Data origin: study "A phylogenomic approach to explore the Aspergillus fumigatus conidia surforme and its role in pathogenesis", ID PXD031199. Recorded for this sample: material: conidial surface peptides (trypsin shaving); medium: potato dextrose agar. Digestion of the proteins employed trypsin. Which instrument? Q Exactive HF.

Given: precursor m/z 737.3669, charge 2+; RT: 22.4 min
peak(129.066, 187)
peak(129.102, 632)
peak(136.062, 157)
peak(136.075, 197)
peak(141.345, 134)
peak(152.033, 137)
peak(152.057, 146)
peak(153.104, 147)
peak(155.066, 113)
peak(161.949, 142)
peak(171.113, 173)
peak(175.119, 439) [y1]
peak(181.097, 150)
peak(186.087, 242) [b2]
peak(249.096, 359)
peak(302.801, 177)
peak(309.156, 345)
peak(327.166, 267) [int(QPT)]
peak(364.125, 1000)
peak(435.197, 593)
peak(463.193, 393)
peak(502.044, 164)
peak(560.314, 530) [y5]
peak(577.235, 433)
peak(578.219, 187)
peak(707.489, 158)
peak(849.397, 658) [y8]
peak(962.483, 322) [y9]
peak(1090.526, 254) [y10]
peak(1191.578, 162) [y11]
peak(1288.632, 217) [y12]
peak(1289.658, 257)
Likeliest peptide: GQPTQLSSDAKGER
Conf.: high, 90%
Formula: C59H100N20O24
Cleavages seen: 7 of 13
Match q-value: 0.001
Observed mass: 1472.719 Da